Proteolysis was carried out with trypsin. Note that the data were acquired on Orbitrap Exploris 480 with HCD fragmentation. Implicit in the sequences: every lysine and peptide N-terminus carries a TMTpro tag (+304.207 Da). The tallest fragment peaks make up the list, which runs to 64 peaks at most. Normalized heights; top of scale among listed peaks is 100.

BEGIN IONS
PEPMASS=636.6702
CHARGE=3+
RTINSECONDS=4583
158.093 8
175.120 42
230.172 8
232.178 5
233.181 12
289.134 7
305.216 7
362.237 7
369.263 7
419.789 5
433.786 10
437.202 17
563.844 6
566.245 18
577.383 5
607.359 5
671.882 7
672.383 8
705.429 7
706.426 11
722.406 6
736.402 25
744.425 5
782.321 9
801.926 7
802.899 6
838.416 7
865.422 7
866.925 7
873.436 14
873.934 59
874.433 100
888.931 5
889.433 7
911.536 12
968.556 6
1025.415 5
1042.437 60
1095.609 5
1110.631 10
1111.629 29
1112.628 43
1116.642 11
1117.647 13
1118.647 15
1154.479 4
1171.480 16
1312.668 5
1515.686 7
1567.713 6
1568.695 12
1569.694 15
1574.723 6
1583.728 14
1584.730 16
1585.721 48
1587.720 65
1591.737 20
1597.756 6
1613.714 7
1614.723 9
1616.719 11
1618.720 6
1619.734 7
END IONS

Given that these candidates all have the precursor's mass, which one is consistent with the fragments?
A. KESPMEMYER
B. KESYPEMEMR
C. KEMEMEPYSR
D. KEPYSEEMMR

Chosen: D (KEPYSEEMMR).

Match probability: 0.99
What each peak is: 1042.437 = y8; 175.120 = y1; 736.402 = b7++; 566.245 = y4; 437.202 = y3; 1171.480 = y9; 433.786 = b2++; 782.321 = y6; 158.093 = y1-NH3; 672.383 = b6++ isotope; 289.134 = y2-NH3; 671.882 = b6++; 369.263 = b1++; 305.216 = intact tag; 801.926 = b8++; 563.844 = b4++; 1025.415 = y8-NH3; 607.359 = b5++